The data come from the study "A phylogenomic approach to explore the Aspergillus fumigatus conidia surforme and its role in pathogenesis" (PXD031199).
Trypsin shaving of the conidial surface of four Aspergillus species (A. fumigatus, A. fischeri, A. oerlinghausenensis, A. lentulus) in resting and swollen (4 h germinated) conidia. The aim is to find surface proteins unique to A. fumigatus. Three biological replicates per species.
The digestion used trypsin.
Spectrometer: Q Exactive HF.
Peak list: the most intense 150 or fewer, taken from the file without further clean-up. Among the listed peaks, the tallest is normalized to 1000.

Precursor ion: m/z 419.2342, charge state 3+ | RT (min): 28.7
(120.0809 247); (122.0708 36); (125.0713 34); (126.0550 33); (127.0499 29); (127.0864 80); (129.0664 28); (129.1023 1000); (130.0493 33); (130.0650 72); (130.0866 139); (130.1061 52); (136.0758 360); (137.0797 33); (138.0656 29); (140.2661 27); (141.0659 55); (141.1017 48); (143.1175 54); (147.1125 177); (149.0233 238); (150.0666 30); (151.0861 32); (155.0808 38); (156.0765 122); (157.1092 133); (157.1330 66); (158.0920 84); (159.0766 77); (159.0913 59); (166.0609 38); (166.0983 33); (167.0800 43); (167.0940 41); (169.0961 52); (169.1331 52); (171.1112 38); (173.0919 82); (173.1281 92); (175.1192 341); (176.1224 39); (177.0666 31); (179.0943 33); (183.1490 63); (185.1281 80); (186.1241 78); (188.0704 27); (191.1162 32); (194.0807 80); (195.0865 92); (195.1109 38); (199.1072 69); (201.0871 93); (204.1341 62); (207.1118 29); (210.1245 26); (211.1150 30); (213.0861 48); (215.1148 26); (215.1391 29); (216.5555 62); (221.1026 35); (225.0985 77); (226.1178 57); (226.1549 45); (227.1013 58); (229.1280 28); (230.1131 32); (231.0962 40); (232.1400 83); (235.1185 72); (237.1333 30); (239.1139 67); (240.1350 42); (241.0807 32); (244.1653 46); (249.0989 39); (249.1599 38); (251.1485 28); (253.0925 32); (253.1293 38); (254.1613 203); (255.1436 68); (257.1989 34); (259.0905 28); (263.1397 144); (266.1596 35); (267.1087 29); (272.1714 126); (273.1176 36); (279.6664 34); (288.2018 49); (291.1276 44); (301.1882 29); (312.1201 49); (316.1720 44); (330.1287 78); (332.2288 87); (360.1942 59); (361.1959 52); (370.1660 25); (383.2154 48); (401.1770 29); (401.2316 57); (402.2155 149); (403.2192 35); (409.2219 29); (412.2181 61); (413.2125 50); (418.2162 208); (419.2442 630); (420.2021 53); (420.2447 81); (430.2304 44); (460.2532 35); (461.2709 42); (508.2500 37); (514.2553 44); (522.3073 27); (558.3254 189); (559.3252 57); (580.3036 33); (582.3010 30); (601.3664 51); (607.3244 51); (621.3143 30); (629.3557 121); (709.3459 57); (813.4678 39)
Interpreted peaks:
ion	m/z
y1 +K	147.1125
y3 +GK	332.2288
y4 +E	461.2709
y5 +P	558.3254
y5(2+)	279.6664
y6 +A	629.3557
y8 +AI	813.4678
b2 +LA	185.1281
b5 +EEA	514.2553
y1-H2O	129.1023
y1-NH3	130.0866
y2-H2O	257.1989
a2	157.1330
y5 13C	559.3252
Call: LAEEAIAPEGKK [fairly confident, 90%]
Mods: none
Elemental formula: C55H94N14O19
Mass error: -1.0 ppm
Share of listed intensity explained: 21%
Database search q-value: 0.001